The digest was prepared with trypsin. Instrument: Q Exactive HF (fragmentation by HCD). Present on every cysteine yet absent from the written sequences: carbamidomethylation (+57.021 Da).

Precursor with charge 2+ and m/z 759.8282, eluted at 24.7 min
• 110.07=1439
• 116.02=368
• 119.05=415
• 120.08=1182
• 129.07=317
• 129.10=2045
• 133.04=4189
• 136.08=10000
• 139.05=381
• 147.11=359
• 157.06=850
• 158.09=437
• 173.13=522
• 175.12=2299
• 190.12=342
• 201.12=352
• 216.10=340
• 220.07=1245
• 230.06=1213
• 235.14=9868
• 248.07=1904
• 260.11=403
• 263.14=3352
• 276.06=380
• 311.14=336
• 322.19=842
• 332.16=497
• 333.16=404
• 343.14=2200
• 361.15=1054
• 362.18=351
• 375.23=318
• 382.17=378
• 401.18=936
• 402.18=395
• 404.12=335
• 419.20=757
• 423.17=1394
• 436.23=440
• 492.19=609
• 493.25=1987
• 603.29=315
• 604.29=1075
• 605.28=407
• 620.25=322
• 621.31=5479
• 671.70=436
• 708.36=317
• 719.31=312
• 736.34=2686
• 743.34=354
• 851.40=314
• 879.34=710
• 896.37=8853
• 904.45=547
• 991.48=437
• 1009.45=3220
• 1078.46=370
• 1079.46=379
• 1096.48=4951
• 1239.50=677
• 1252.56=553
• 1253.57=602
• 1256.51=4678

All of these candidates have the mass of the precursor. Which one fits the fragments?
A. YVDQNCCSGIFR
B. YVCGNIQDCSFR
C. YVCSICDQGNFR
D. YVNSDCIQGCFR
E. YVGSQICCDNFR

Answer: C
Matched fragment ions of the b and y series: 4 for A, 6 for B, 12 for C, 4 for D and 5 for E.

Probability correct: 99%
Annotated peaks: 120.08 imm. F; 133.04 imm. C(cam); 136.08 imm. Y; 158.09 y1-NH3; 173.13 int SI-CO; 175.12 y1; 201.12 int SI; 220.07 int CS-CO; 230.06 int CS-H2O; 235.14 a2; 248.07 int CS; 260.11 int VC; 263.14 b2; 276.06 int CD; 322.19 y2; 343.14 int CSI-H2O; 361.15 int CSI; 404.12 int CDQ; 423.17 b3; 436.23 y3; 492.19 b4-H2O; 493.25 y4; 604.29 y5-NH3; 605.28 b5-H2O; 620.25 y10-NH3++; 621.31 y5; 719.31 y6-NH3; 736.34 y6; 879.34 y7-NH3; 896.37 y7; 1009.45 y8; 1079.46 y9-NH3; 1096.48 y9; 1239.50 y10-NH3; 1256.51 y10